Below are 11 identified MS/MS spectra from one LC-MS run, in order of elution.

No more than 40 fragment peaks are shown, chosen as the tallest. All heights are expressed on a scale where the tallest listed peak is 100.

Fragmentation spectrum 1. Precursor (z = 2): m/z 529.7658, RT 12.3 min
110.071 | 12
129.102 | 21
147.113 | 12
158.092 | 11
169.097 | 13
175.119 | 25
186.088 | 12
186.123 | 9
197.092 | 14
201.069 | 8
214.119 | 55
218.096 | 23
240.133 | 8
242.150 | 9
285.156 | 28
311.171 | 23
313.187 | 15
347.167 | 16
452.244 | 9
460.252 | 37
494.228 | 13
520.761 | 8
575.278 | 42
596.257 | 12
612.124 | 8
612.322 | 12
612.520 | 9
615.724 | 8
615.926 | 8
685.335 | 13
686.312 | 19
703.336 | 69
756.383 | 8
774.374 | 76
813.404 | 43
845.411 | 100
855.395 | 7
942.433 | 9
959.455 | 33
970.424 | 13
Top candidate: VNAAQDLGDR, 99%
Annotation:
m/z 158.092: y1-NH3
m/z 175.119: y1
m/z 186.088: int(NA)
m/z 186.123: a2
m/z 197.092: b2-NH3
m/z 214.119: b2
m/z 285.156: b3
m/z 347.167: y3
m/z 460.252: y4
m/z 520.761: precursor-H2O++
m/z 575.278: y5
m/z 686.312: y6-NH3
m/z 703.336: y6
m/z 774.374: y7
m/z 845.411: y8
m/z 942.433: y9-NH3
m/z 959.455: y9

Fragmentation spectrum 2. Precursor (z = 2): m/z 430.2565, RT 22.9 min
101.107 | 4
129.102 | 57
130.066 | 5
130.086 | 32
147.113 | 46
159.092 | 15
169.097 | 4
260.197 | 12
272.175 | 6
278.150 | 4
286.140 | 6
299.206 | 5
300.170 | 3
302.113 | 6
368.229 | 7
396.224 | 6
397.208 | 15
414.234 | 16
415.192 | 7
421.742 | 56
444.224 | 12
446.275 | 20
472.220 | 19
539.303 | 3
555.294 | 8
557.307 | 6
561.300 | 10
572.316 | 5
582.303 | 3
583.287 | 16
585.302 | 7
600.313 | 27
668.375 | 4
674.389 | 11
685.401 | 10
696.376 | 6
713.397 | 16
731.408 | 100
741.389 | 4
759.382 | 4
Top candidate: KGLDWIK, 99%
Annotation:
m/z 101.107: a1
m/z 129.102: y1-H2O
m/z 130.086: y1-NH3
m/z 147.113: y1
m/z 159.092: W immonium
m/z 169.097: b2-NH3
m/z 260.197: y2
m/z 272.175: int(WI-CO)
m/z 286.140: int(GLD)
m/z 299.206: b3
m/z 300.170: int(WI)
m/z 302.113: int(DW)
m/z 396.224: b4-H2O
m/z 397.208: b4-NH3
m/z 414.234: b4
m/z 421.742: precursor-NH3++
m/z 446.275: y3
m/z 472.220: int(GLDW)
m/z 561.300: y4
m/z 572.316: a5
m/z 582.303: b5-H2O
m/z 583.287: b5-NH3
m/z 600.313: b5
m/z 674.389: y5
m/z 685.401: a6
m/z 696.376: b6-NH3
m/z 713.397: b6
m/z 731.408: y6

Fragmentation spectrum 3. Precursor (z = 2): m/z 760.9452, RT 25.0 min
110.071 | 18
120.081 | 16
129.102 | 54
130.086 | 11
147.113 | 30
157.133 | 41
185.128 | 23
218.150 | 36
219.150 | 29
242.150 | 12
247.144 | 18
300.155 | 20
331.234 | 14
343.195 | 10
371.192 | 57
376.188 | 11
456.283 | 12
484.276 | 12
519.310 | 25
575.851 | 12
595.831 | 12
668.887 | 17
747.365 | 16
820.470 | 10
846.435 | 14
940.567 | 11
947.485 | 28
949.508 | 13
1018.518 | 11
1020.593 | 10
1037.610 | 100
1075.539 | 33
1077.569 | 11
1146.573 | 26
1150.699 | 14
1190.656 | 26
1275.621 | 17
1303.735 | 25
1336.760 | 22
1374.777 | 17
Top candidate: AIGELPPRDQLLAK, 99%
Annotation:
m/z 129.102: y1-H2O
m/z 130.086: y1-NH3
m/z 147.113: y1
m/z 157.133: a2
m/z 185.128: b2
m/z 218.150: y2
m/z 242.150: b3
m/z 300.155: int(IGE)
m/z 331.234: y3
m/z 343.195: a4
m/z 371.192: b4
m/z 456.283: a5
m/z 484.276: b5
m/z 519.310: y9++
m/z 575.851: y10++
m/z 595.831: b11++
m/z 668.887: y12++
m/z 940.567: y8
m/z 949.508: b9
m/z 1020.593: y9-NH3
m/z 1037.610: y9
m/z 1077.569: b10
m/z 1150.699: y10
m/z 1190.656: b11
m/z 1303.735: b12
m/z 1336.760: y12
m/z 1374.777: b13

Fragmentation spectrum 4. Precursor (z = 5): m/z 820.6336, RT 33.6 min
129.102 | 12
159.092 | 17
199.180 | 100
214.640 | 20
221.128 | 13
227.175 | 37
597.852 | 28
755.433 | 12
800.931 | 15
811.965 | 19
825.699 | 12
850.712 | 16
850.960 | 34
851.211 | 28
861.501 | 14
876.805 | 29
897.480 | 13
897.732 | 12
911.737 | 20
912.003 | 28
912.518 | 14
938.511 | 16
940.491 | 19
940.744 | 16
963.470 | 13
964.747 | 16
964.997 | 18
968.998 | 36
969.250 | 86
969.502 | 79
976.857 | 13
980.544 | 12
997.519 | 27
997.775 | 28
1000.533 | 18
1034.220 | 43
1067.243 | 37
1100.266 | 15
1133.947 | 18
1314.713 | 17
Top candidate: ILDDGWTVVTADGKPSAHFEHTVIVTDGAPLIVTDRPR, 90%
Annotation:
m/z 159.092: W immonium
m/z 199.180: a2
m/z 214.640: y3++
m/z 227.175: b2
m/z 597.852: y11++
m/z 755.433: y14++
m/z 811.965: y15++
m/z 861.501: y16++
m/z 876.805: y24+++
m/z 938.511: y26+++
m/z 976.857: y27+++
m/z 980.544: y18++
m/z 1000.533: y28+++
m/z 1034.220: y29+++
m/z 1067.243: y30+++
m/z 1100.266: y31+++
m/z 1133.947: y32+++
m/z 1314.713: y24++

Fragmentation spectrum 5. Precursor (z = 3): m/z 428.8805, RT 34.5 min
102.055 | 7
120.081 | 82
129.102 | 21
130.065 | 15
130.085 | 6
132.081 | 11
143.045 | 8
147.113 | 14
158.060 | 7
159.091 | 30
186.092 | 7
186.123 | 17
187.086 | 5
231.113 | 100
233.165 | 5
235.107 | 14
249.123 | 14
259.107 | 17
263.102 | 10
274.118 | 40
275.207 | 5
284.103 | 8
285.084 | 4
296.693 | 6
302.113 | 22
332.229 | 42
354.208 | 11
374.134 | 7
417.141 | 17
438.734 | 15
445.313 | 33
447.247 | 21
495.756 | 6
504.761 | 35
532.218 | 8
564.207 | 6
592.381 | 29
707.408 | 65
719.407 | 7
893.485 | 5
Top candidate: EFDWDFIGKK, 99%
Annotation:
m/z 102.055: a1
m/z 120.081: F immonium
m/z 129.102: y1-H2O
m/z 130.085: y1-NH3
m/z 147.113: y1
m/z 159.091: W immonium
m/z 186.123: int(GK)
m/z 235.107: int(FD-CO)
m/z 249.123: a2
m/z 259.107: b2-H2O
m/z 263.102: int(FD)
m/z 274.118: int(DW-CO)
m/z 275.207: y2
m/z 296.693: y5++
m/z 302.113: int(DW)
m/z 332.229: y3
m/z 354.208: y6++
m/z 374.134: b3-H2O
m/z 417.141: int(DWD)
m/z 438.734: y7-NH3++
m/z 445.313: y4
m/z 447.247: y7++
m/z 495.756: y8-H2O++
m/z 504.761: y8++
m/z 564.207: int(FDWD)
m/z 592.381: y5
m/z 707.408: y6
m/z 893.485: y7

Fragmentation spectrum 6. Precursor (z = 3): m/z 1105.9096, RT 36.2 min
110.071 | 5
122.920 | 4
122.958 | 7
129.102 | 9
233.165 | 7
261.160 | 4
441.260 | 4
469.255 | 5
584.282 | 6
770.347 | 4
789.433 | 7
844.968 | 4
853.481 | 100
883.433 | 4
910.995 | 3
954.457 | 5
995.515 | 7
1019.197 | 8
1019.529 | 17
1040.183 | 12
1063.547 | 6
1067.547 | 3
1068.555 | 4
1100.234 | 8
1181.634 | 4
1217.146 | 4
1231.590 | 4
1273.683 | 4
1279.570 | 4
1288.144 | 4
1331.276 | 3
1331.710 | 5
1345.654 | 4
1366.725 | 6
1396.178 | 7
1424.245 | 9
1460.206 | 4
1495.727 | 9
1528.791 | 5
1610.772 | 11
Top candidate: FIAHDADLALLEADDPRPFKGIRPFEFSK, 90%
Annotation:
m/z 110.071: H immonium
m/z 129.102: y1-H2O
m/z 233.165: a2
m/z 261.160: b2
m/z 441.260: a4
m/z 469.255: b4
m/z 584.282: b5
m/z 770.347: b7
m/z 844.968: y14-NH3++
m/z 853.481: y14++
m/z 883.433: b8
m/z 910.995: y15++
m/z 995.515: y17-NH3++
m/z 1019.197: y27+++
m/z 1019.529: y27+++ 13C
m/z 1063.547: y9-NH3
m/z 1067.547: b10
m/z 1068.555: y18++
m/z 1100.234: precursor-NH3+++
m/z 1181.634: y20++
m/z 1217.146: y21++
m/z 1273.683: y22++
m/z 1366.725: y24++
m/z 1424.245: y25++
m/z 1610.772: b15

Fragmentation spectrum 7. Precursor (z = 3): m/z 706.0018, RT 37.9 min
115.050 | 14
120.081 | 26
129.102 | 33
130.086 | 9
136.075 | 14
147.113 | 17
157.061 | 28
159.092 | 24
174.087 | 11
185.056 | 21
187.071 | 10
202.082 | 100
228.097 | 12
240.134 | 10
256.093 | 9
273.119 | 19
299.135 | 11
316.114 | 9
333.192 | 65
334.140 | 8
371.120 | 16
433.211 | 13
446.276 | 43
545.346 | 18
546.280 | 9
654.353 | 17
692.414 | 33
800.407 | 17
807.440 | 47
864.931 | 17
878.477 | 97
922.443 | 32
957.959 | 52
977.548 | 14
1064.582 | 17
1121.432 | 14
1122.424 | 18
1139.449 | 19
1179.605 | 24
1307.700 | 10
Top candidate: SNADEYEKDSVADFVLWK, 99%
Annotation:
m/z 120.081: F immonium
m/z 129.102: y1-H2O
m/z 130.086: y1-NH3
m/z 136.075: Y immonium
m/z 147.113: y1
m/z 159.092: W immonium
m/z 174.087: a2
m/z 185.056: b2-NH3
m/z 187.071: int(AD)
m/z 202.082: b2
m/z 256.093: b3-NH3
m/z 273.119: b3
m/z 316.114: int(ADE)
m/z 333.192: y2
m/z 334.140: int(ADF)
m/z 371.120: b4-NH3
m/z 433.211: int(VADF)
m/z 446.276: y3
m/z 545.346: y4
m/z 654.353: y11++
m/z 692.414: y5
m/z 800.407: y13++
m/z 807.440: y6
m/z 864.931: y14++
m/z 878.477: y7
m/z 922.443: y15++
m/z 957.959: y16++
m/z 977.548: y8
m/z 1064.582: y9
m/z 1121.432: b10-H2O
m/z 1122.424: b10-NH3
m/z 1139.449: b10
m/z 1179.605: y10
m/z 1307.700: y11

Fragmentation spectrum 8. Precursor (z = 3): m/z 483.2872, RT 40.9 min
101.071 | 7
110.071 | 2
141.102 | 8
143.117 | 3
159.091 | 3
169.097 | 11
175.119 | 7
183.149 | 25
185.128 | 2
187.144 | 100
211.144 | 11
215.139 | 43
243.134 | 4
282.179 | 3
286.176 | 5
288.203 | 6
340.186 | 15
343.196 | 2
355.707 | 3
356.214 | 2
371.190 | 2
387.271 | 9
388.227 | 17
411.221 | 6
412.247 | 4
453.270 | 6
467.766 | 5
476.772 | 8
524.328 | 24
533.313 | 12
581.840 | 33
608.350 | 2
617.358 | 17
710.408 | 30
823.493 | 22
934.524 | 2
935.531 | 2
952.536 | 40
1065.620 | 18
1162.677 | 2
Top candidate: TLAPIELWHVLR, 99%
Annotation:
m/z 110.071: H immonium
m/z 141.102: int(AP-CO)
m/z 159.091: W immonium
m/z 169.097: int(AP)
m/z 175.119: y1
m/z 183.149: int(PI-CO)
m/z 185.128: int(LA)
m/z 187.144: a2
m/z 211.144: int(PI)
m/z 215.139: b2
m/z 243.134: int(IE)
m/z 282.179: int(LAP)
m/z 286.176: b3
m/z 288.203: y2
m/z 340.186: int(PIE)
m/z 355.707: y5++
m/z 387.271: y3
m/z 388.227: y9+++
m/z 411.221: int(APIE)
m/z 412.247: y6++
m/z 453.270: int(PIEL)
m/z 467.766: y7-H2O++
m/z 476.772: y7++
m/z 524.328: y4
m/z 533.313: y8++
m/z 581.840: y9++
m/z 608.350: y10-H2O++
m/z 617.358: y10++
m/z 710.408: y5
m/z 823.493: y6
m/z 934.524: y7-H2O
m/z 935.531: y7-H2O 13C
m/z 952.536: y7
m/z 1065.620: y8
m/z 1162.677: y9

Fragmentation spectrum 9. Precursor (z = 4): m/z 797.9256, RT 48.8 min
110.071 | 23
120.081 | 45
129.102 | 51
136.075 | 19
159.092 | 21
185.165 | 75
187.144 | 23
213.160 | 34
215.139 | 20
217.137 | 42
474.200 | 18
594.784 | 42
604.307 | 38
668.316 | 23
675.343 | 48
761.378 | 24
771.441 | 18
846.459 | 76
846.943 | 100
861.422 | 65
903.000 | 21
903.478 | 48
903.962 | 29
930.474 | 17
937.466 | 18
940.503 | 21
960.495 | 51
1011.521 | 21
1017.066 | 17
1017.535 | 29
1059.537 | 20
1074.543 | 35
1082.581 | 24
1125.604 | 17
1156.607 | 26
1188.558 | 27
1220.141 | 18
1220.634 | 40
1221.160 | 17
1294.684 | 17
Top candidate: IVSTTTFGAFMEVLPGKDGLIHISELAEGR, 90%
Annotation:
m/z 110.071: H immonium
m/z 120.081: F immonium
m/z 185.165: a2
m/z 213.160: b2
m/z 761.378: y7
m/z 846.459: y16++
m/z 903.000: y17++
m/z 1011.521: y9
m/z 1082.581: y20++
m/z 1220.141: y23++
m/z 1220.634: y23++ 13C

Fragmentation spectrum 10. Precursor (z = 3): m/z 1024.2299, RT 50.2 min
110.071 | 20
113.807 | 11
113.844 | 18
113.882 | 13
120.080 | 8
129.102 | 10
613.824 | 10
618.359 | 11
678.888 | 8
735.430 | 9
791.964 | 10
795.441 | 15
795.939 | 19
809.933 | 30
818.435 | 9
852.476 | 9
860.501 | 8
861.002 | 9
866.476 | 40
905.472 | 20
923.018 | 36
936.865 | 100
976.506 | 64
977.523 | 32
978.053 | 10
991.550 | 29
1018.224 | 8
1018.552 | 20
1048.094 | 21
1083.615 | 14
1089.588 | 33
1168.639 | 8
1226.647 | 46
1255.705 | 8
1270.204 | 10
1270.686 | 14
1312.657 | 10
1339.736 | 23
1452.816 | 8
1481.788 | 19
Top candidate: FDLRPIPSEIIAEHLLHIASAEGVSLSR, 90%
Annotation:
m/z 110.071: H immonium
m/z 120.080: F immonium
m/z 613.824: y12++
m/z 618.359: y6
m/z 795.441: y15++
m/z 795.939: y15++ 13C
m/z 809.933: b14++
m/z 818.435: y8
m/z 866.476: b15++
m/z 905.472: y9
m/z 923.018: b16++
m/z 936.865: y26+++
m/z 976.506: y10
m/z 991.550: b17++
m/z 1018.224: precursor-H2O+++
m/z 1018.552: precursor-NH3+++
m/z 1048.094: b18++
m/z 1083.615: b19++
m/z 1089.588: y11
m/z 1168.639: b10
m/z 1226.647: y12
m/z 1270.204: y24++
m/z 1339.736: y13
m/z 1452.816: y14
m/z 1481.788: b13

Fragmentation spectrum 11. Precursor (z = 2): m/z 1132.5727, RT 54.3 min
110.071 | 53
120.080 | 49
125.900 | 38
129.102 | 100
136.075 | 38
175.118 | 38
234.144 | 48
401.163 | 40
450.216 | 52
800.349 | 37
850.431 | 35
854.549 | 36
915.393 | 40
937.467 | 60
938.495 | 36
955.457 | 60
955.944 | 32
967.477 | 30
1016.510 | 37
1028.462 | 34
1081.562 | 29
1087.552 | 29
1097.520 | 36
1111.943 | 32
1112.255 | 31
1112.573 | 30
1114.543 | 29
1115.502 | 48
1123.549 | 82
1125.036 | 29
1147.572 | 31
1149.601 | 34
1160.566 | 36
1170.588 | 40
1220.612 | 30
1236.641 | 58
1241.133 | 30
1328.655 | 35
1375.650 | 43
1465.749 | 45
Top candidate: DLGDVYHDISLVSSSLLTDSK, 90%
Annotation:
m/z 110.071: H immonium
m/z 129.102: y1-H2O
m/z 136.075: Y immonium
m/z 234.144: y2
m/z 401.163: b4
m/z 450.216: y4
m/z 800.349: b7
m/z 850.431: y8
m/z 915.393: b8
m/z 937.467: y9
m/z 1028.462: b9
m/z 1115.502: b10
m/z 1123.549: precursor-H2O++
m/z 1236.641: y12

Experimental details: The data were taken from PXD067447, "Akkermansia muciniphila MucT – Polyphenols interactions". organism=Akkermansia muciniphila ATCC BAA-835. Sample conditions: strain: MucT (ATCC BAA-835); material: cells; medium: basal medium; treatment: vehicle control; time: 21 h. Protease for the digest: trypsin. Spectra were acquired by HCD fragmentation; the instrument was Orbitrap Exploris 480.